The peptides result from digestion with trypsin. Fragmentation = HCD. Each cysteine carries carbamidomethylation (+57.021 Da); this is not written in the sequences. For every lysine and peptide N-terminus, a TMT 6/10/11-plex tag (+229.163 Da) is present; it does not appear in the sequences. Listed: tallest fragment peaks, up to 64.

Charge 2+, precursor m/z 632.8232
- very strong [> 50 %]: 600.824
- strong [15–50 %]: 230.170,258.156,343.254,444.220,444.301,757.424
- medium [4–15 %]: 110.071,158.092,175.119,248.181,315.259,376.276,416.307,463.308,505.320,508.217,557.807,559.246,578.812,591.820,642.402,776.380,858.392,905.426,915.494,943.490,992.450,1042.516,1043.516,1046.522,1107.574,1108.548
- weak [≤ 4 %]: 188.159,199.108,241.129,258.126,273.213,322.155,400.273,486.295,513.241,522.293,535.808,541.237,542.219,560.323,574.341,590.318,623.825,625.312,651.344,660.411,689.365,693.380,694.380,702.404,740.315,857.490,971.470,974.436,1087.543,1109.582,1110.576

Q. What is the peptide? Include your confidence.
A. LTPTN(deam)GEM(ox)R
Certainty: 0.99
Other contenders: nothing close

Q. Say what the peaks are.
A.
| m/z | ion |
|---|---|
| 175.119 | y1+ +R |
| 322.155 | y2+ +M(ox) |
| 508.217 | y4+ +GE |
| 343.254 | b1+ +L |
| 444.301 | b2+ +T |
| 642.402 | b4+ +PT |
| 757.424 | b5+ +N(deam) |
| 943.490 | b7+ +GE |
| 158.092 | y1-NH3+ |
| 258.156 | y2-CH4SO+ |
| 444.220 | y4-CH4SO+ |
| 559.246 | y5-CH4SO+ |
| 858.392 | y8-CH4SO+ |
| 315.259 | a1+ |
| 416.307 | a2+ |
| 915.494 | a7+ |
| 600.824 | prec-CH4SO++ |
| 230.170 | tag ion |

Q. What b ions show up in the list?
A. b1, b2, b4, b5 and b7.